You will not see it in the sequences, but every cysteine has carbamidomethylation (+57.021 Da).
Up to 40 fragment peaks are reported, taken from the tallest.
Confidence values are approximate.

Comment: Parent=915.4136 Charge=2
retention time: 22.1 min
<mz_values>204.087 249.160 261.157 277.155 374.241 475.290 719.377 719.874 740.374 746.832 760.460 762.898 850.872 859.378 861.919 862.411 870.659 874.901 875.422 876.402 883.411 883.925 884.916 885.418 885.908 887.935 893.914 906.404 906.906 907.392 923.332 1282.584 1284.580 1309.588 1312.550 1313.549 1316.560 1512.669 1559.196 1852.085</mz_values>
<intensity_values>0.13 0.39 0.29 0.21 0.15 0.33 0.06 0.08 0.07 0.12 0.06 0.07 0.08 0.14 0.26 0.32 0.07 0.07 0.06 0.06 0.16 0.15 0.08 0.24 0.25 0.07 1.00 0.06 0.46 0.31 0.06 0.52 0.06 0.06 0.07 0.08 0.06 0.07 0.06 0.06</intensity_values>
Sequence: IYEDGDDDM[Oxidation]KR[Deamidated]TINK, 90%
Modifications: oxidation on M9 and citrullination on R11 | Molecular formula: C75H120N20O31S | Monoisotopic mass: 1828.8149 Da | Precursor error: -1.2 ppm | Share of listed intensity explained: 29% | Cleavages seen: 6 of 14 | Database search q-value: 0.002 | Organism: Homo sapiens | Neutral mass: 1828.813 Da | Order not fixed by the main ion series: I1-Y2, E3-D8, K10-R11, N14-K15
Marked peaks:
- a2, 249.160
- y2, 261.157
- b2, 277.155
- y3, 374.241
- y4, 475.290
- y6, 760.460
- precursor-H2O^2+, 906.404
- precursor-NH3^2+, 906.906
- b8, 923.332

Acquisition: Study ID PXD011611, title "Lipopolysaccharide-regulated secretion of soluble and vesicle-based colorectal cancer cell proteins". The sample analysed here came from Homo sapiens. Experimental condition: health: colorectal cancer. Cleaved with trypsin. Fragment spectra were generated by HCD and measured on Q Exactive.